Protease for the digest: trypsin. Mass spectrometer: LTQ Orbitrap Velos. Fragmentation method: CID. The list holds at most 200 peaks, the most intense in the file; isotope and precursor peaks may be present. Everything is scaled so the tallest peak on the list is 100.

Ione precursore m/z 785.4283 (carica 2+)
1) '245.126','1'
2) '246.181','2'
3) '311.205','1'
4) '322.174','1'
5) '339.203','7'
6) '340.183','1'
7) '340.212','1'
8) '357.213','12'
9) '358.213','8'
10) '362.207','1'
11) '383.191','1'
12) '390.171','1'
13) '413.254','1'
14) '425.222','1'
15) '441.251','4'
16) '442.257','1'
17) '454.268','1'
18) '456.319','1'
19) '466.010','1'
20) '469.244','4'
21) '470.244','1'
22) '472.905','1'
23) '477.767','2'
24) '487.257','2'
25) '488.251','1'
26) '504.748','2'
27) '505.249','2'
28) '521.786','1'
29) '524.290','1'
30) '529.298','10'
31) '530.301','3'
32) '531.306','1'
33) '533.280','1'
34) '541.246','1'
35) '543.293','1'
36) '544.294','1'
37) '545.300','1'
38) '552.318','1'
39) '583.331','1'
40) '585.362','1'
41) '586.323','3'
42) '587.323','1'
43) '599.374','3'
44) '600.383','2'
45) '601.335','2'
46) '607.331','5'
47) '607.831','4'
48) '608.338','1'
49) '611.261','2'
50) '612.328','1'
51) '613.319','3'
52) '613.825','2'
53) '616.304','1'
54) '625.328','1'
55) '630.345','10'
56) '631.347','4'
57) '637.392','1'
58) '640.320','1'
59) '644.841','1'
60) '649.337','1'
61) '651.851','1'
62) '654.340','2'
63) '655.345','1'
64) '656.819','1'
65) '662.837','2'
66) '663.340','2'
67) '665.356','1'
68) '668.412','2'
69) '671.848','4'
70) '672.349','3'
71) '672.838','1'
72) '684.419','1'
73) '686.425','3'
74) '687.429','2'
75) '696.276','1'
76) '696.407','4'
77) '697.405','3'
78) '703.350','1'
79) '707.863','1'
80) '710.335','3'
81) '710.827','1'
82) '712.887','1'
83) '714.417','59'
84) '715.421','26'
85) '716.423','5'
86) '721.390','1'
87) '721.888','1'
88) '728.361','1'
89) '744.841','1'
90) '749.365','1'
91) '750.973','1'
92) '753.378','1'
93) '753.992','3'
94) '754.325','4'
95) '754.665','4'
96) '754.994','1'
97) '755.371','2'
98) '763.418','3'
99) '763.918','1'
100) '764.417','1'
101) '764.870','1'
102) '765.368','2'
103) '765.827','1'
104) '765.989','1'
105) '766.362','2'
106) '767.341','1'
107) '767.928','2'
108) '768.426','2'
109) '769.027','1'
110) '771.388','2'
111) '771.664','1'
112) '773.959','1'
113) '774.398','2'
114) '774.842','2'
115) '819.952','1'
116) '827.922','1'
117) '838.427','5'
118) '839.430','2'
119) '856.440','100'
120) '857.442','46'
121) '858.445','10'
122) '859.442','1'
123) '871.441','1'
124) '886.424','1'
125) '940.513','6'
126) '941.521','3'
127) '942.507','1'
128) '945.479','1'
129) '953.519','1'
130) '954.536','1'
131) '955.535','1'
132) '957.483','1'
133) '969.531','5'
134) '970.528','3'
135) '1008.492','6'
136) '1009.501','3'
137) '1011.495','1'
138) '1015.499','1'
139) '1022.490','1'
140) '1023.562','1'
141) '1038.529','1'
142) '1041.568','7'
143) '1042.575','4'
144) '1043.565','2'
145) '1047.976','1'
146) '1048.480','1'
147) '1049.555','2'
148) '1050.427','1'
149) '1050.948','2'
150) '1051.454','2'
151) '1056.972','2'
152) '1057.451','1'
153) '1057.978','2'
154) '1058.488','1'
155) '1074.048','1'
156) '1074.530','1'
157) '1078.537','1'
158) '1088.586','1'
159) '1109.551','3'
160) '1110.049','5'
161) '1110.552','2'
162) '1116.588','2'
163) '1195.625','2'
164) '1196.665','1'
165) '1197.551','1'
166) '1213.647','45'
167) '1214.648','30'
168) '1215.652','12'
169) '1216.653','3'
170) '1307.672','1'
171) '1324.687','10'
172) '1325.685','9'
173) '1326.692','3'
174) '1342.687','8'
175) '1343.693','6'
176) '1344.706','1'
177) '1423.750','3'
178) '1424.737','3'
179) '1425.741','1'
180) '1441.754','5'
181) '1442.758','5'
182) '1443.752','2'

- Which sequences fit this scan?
  KVEPFIPQ[+0.9840]TPGEVK
Assignment confidence: 98%

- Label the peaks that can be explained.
  245.13	int(PF)
246.18	y2
339.20	b3-H2O
340.18	b3-NH3
357.21	b3
358.21	int(PFI)
383.19	int(PGEV)
454.27	b4
487.26	int(EPFI)
529.30	y5
530.30	y5 M+1
531.31	y5 M+2
601.34	b5
607.33	y11++
607.83	y11++ M+1
608.34	y11++ M+2
612.33	y6-H2O
613.32	y6-NH3
630.35	y6
631.35	y6 M+1
662.84	b12++
663.34	y12-NH3++
671.85	y12++
672.35	y12++ M+1
686.43	a6
687.43	a6 M+1
696.41	b6-H2O
697.41	b6-H2O M+1
714.42	b6
715.42	b6 M+1
716.42	b6 M+2
838.43	y8-H2O
839.43	y8-H2O M+1
856.44	y8
857.44	y8 M+1
858.45	y8 M+2
859.44	y8 M+3
940.51	b8
941.52	b8 M+1
969.53	y9
970.53	y9 M+1
1041.57	b9
1042.58	b9 M+1
1116.59	y10
1195.63	b11
1213.65	y11
1214.65	y11 M+1
1215.65	y11 M+2
1216.65	y11 M+3
1324.69	b12
1325.69	b12 M+1
1326.69	b12 M+2
1342.69	y12
1343.69	y12 M+1
1344.71	y12 M+2
1423.75	b13
1441.75	y13
1442.76	y13 M+1
1443.75	y13 M+2

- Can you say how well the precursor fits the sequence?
  The error is -1.9 ppm, given a calculated m/z of 785.4298.